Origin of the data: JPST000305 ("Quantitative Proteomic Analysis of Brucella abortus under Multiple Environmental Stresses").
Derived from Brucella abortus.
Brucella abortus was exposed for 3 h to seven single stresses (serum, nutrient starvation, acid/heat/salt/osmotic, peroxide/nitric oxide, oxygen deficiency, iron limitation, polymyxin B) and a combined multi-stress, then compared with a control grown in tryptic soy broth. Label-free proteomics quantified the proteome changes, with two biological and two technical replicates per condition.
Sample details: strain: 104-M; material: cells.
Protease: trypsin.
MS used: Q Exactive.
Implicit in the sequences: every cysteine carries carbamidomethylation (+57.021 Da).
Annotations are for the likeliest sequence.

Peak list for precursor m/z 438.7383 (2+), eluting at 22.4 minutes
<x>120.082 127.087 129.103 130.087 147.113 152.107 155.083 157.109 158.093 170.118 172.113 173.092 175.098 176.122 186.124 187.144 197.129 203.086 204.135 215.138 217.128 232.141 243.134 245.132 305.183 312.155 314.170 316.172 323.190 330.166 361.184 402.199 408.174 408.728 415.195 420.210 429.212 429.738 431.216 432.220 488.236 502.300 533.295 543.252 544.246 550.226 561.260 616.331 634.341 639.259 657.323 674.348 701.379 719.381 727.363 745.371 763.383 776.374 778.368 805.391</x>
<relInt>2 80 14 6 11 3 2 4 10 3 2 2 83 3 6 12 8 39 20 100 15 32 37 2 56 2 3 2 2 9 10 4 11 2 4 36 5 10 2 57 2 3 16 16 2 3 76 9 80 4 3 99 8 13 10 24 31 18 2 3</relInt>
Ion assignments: 147.113 y1; 204.135 y2; 305.183 y3; 420.210 y4; 533.295 y5; 634.341 y6; 763.383 y7; 243.134 b2; 129.103 y1-H2O; 130.087 y1-NH3; 186.124 y2-H2O; 402.199 y4-H2O; 616.331 y6-H2O; 745.371 y7-H2O; 215.138 a2; 312.155 int TLD-H2O; 330.166 int TLD; 431.216 int TLDT
Proposed peptide: LETLDTGK (0.99)
PTMs: none; Formula: C37H65N9O15; Calculated monoisotopic mass: 875.4600 Da; Mass error: +2.3 ppm; Bond coverage: 7 of 7; Precursor neutral mass: 875.462 Da
Probably co-isolated: AMLEAEGR, 2+, precursor 438.72. Ions: 203.086 b2; 232.141 y2; 316.172 b3; 361.184 y3; 432.220 y4; 561.260 y5; 674.348 y6; 805.391 y7